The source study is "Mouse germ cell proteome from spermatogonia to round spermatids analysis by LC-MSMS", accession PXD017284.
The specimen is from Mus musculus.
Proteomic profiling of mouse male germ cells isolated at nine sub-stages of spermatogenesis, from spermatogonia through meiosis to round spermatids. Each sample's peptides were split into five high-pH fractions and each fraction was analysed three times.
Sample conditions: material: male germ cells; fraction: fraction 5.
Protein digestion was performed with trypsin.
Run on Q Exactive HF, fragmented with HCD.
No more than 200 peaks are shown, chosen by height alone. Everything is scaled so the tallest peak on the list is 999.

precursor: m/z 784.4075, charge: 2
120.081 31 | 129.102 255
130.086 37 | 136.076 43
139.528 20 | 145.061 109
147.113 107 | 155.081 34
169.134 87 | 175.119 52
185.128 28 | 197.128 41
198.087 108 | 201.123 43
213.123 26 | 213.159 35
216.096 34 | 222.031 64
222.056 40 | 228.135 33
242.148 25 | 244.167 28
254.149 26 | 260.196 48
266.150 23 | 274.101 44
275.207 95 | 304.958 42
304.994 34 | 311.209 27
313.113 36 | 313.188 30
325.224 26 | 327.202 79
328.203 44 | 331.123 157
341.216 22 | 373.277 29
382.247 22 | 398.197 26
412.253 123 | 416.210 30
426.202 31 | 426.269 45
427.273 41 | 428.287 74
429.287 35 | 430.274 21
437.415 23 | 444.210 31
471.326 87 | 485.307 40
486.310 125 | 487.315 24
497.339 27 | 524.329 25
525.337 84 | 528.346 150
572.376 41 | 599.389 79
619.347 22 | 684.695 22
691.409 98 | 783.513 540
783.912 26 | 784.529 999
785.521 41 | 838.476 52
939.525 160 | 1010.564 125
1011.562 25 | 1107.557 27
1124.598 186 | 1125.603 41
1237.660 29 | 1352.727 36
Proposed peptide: GSADLNATFYGPVKK (99%)
PTMs: none | Molecular formula: C71H110N18O22 | Error: -2.4 ppm | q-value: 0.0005 | Precursor neutral mass: 1566.800 Da | Termini: one end was not made by the enzyme | Order not shown by the fragments: G1-S2, P12-V13
Annotated peaks: {"129.10": "y1-H2O", "1124.60": "y10", "939.53": "y8", "331.12": "b4", "528.35": "y5", "1010.56": "y9", "145.06": "b2", "198.09": "b3-H2O", "147.11": "y1", "691.41": "y6", "275.21": "y2", "169.13": "int. PV-CO", "471.33": "y4", "838.48": "y7", "274.10": "int. SAD", "136.08": "imm. Y", "1125.60": "y10 M+1", "197.13": "int. PV", "130.09": "y1-NH3", "1352.73": "y12", "313.11": "b4-H2O", "216.10": "b3", "155.08": "int. GP", "228.14": "int. LN", "120.08": "imm. F", "426.20": "b5-H2O", "444.21": "b5", "416.21": "a5", "325.22": "int. PVK", "254.15": "int. GPV", "1011.56": "y9 M+1", "619.35": "y11^2"}